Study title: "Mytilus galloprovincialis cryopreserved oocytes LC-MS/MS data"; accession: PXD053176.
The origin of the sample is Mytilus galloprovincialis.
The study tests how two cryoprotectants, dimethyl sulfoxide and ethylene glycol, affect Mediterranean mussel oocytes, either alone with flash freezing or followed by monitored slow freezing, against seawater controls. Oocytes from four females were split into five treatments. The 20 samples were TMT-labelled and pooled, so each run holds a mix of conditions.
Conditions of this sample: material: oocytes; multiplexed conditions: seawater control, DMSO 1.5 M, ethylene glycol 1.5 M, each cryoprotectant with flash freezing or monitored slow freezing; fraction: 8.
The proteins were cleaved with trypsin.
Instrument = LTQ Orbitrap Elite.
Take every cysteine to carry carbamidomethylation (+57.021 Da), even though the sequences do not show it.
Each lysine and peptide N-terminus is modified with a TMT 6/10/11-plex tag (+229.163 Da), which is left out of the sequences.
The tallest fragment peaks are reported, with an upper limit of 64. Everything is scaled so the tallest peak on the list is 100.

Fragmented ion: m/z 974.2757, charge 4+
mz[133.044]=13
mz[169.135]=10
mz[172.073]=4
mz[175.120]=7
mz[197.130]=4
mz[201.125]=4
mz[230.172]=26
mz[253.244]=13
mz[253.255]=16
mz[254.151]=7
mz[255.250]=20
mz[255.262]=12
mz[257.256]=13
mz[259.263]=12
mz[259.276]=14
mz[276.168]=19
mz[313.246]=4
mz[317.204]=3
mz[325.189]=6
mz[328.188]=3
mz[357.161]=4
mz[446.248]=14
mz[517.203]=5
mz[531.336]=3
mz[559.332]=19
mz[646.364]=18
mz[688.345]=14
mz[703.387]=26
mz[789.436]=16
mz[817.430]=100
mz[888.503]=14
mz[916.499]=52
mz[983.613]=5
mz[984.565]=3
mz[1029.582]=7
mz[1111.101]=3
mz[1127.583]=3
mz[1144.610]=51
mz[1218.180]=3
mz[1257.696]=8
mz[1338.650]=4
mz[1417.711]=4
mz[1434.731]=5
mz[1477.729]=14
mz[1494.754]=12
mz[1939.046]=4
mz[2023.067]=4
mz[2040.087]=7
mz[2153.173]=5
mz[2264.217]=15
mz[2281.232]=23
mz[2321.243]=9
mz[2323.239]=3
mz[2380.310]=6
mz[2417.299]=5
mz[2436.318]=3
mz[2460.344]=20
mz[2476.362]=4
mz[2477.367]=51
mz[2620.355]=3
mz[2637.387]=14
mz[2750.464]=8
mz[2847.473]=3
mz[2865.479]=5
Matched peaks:
* 175.120 = y1 +R
* 276.168 = y2 +T
* 688.345 = y5 +PWE
* 1494.754 = y12
* 1939.046 = y14 +SK
* 2040.087 = y15 +T
* 2153.173 = y16 +L
* 2281.232 = y18 +GA
* 2380.310 = y19 +V
* 2477.367 = y20 +P
* 2637.387 = y21 +C
* 2750.464 = y22 +L
* 317.204 = b1 +S
* 446.248 = b2 +E
* 559.332 = b3 +L
* 646.364 = b4 +S
* 703.387 = b5 +G
* 817.430 = b6 +N
* 916.499 = b7 +V
* 1029.582 = b8 +I
* 1144.610 = b9 +D
* 1257.696 = b10 +L
* 1477.729 = y12-17
* 2023.067 = y15-17
* 2264.217 = y18-17
* 2460.344 = y20-17
* 2620.355 = y21-17
* 2847.473 = y23-18
* 1127.583 = b9-17
* 531.336 = a3
* 789.436 = a6
* 888.503 = a7
* 169.135 = int PV-28
* 172.073 = int GN
* 197.130 = int PV
* 201.125 = int LS
* 254.151 = int PVG
* 325.189 = int PVGA
* 328.188 = int VID
* 357.161 = int CPV
* 133.044 = immonium C(cam)
* 230.172 = cleaved tag
Candidate peptides:
1. SELSGNVIDLCPVGALTSKPYAFTARPWETR (very strong, 99%)
Modifications: only the fixed ones; Formula: C169[13C]8H279N43[15N]2O51S; Calculated mass: 3893.0551 Da; Error: +4.8 ppm; Source protein: NADH-ubiquinone oxidoreductase 75 kDa subunit, mitochondrial (MGAL_10B061494, A0A8B6H6W6); Location: 310-340; Species: Mytilus galloprovincialis; Precursor neutral mass: 3893.074 Da; Order taken from the database: G14-A15, S18-K19, P20-R26, P27-E29